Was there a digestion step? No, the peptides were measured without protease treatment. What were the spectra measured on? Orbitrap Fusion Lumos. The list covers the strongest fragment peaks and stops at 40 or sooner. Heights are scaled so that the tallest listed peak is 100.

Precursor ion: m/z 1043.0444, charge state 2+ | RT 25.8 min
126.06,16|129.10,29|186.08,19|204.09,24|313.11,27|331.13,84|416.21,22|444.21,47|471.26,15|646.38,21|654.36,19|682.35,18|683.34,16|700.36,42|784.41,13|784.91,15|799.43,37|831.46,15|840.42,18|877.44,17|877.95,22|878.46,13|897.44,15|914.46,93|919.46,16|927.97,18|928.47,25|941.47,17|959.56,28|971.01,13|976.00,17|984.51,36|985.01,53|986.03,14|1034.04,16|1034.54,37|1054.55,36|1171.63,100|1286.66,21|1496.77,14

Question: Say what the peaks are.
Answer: 646.38 [y6], 831.46 [y8 +GQ], 959.56 [y9 +K], 1171.63 [y11 +PD], 1286.66 [y12 +D], 331.13 [b3 +DTN], 444.21 [b4 +L], 700.36 [b6 +KQ], 799.43 [b7 +V], 914.46 [b8 +D], 784.41 [b14^2+], 877.44 [b16^2+ +GE], 927.97 [b17^2+ +T], 984.51 [b18^2+ +I], 1496.77 [y14-NH3], 313.11 [b3-H2O], 682.35 [b6-H2O], 683.34 [b6-NH3], 897.44 [b8-NH3], 919.46 [b17-NH3^2+], 976.00 [b18-NH3^2+], 416.21 [a4], 1034.04 [parent-H2O^2+], 1034.54 [parent-NH3^2+], 471.26 [int. KQVD], 654.36 [int. PDKGQK], 784.91 [b14^2+ 13C], 877.95 [b16^2+ 13C], 928.47 [b17^2+ 13C], 985.01 [b18^2+ 13C]

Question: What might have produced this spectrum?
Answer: DTNLKQVDPDKGQKGETIV - 99%

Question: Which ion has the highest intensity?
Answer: The m/z 1171.63 peak is y11, meaning the last 11 residues (PDKGQKGETIV), charge 1+.

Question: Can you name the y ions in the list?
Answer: y6, y8, y9, y11 and y12.